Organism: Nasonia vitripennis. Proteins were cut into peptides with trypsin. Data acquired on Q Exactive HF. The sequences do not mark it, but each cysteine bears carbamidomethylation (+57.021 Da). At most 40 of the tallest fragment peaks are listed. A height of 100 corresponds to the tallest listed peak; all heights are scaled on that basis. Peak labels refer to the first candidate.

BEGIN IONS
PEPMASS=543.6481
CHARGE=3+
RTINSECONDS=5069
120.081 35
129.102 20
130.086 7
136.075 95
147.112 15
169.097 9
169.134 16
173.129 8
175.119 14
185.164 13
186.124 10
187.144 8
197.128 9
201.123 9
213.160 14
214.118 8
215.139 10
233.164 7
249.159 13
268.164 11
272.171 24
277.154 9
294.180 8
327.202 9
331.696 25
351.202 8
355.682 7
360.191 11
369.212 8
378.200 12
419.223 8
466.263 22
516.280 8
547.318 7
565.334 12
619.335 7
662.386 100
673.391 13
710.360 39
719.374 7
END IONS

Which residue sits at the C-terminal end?
It is lysine (K).

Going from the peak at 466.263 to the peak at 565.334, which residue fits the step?
The distance between the peaks is 99.071, which fits the residue mass of valine (V), 99.068.

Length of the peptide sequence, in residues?
14 amino acid residues.

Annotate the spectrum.
- y1 +K, 147.112
- y2 +F, 294.180
- y4 +AT, 466.263
- y5 +V, 565.334
- y6 +P, 662.386
- y6++, 331.696
- b2 +LY, 277.154
- b3 +T, 378.200
- y1-H2O, 129.102
- y1-NH3, 130.086
- y5-H2O, 547.318
- b3-H2O, 360.191
- b6-H2O, 673.391
- a2, 249.159
- int(PV-CO), 169.134
- int(VT-CO), 173.129
- int(LV-CO), 185.164
- int(TL-CO), 187.144
- int(PV), 197.128
- int(VT), 201.123
- int(LV), 213.160
- int(TL), 215.139
- int(PVA), 268.164
- int(PVAT), 369.212
- int(PVATF), 516.280
- Imm-F, 120.081
- Imm-Y, 136.075

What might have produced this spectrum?
LYTLVTYIPVATFK, very strong

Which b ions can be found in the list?
b2 and b3.